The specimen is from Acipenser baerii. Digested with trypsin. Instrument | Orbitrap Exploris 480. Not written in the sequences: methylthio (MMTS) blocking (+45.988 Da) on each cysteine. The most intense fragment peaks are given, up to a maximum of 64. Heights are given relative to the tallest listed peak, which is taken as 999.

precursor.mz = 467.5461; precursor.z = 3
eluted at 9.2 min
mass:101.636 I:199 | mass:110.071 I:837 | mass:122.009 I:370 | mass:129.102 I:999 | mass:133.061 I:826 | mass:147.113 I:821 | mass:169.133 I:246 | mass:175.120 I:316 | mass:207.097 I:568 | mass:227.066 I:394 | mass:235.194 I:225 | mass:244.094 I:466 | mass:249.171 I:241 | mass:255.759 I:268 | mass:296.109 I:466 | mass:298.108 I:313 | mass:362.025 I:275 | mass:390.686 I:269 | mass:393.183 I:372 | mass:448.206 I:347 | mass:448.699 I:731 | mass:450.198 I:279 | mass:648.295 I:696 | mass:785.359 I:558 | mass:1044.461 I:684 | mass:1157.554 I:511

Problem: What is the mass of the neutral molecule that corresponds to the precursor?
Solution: With 1.00728 as the proton mass, (m/z − 1.00728) × 3 = 1399.616 Da.

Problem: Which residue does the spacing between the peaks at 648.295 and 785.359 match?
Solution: Spacing 137.064 -> histidine (H), residue mass 137.059.

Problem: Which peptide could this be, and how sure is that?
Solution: DQLMQHEESQR
Confidence in the match: 99%

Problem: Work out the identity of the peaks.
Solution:
y1	175.120
y5	648.295
y6	785.359
y6++	393.183
y8	1044.461
y9	1157.554
b2	244.094
y7-H2O++	448.206
y7-NH3++	448.699
b2-NH3	227.066
immonium H	110.071

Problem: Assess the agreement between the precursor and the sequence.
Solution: Theory gives m/z 467.5456; the error is then +1.0 ppm.

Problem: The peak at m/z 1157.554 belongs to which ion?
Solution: m/z 1157.554 is labelled y9, which refers to the last 9 residues (LMQHEESQR), charge 1+.

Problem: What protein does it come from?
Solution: adenosine deaminase (EOD39_5541, A0A662YYS0, Acipenser ruthenus), residues 1434 to 1444 (shared; other genes: 1).